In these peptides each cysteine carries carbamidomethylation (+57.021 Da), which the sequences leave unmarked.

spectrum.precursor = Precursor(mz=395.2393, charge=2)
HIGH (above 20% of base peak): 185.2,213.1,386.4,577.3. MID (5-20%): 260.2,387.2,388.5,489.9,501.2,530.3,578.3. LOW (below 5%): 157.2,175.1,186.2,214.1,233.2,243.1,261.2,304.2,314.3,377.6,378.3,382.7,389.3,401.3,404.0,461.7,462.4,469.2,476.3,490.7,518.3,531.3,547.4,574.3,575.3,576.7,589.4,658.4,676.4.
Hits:
1. LTVSELK - likely, 75%
2. LVTSELK - long shot, 10%
3. TVISEIK - long shot, 5%
Precursor neutral mass: 788.464 Da
Peak labels (top candidate): 260.2 y2 | 389.3 y3 | 676.4 y6 | 314.3 b3 | 530.3 b5 | 658.4 y6-H2O | 386.4 precursor-H2O++ | 531.3 b5 13C

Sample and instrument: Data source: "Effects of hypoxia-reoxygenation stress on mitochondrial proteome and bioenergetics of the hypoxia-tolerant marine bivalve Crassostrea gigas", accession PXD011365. Sample species: Magallana gigas. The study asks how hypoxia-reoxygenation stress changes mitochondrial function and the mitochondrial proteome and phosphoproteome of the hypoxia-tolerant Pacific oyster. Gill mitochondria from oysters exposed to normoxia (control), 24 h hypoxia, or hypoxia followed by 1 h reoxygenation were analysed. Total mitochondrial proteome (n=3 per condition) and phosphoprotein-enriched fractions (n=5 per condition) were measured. Proteolytic enzyme: trypsin. The fragment scans are low resolution (about ±0.5 m/z).